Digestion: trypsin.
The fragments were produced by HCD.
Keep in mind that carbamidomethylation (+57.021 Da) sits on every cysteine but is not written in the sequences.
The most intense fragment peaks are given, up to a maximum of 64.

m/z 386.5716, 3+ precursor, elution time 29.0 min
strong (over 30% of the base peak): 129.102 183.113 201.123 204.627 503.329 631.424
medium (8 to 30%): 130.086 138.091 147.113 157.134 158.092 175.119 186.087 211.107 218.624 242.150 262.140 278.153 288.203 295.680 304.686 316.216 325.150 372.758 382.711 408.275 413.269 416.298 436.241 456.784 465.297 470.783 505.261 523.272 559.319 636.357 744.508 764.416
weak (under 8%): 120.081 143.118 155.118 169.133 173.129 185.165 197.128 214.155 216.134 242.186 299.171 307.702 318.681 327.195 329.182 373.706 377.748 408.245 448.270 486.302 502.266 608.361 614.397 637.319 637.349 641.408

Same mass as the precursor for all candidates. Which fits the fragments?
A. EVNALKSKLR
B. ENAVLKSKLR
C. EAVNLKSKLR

EVNALKSKLR, choice A.

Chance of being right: 99%
Fragment matches: y1 (175.12), y2 (288.20), y3 (416.30), y4 (503.33), y5 (631.42), y5 2+ (316.22), y6 (744.51), y6 2+ (372.76), y7 2+ (408.28), y8 2+ (465.30), y1-NH3 (158.09), y4-NH3 (486.30), y5-NH3 (614.40), y5-NH3 2+ (307.70), y8-NH3 2+ (456.78), b2-H2O (211.11), b3-H2O (325.15), a2 (201.12), internal-NA (186.09), internal-KS (216.13), internal-LK (242.19), internal-NAL (299.17)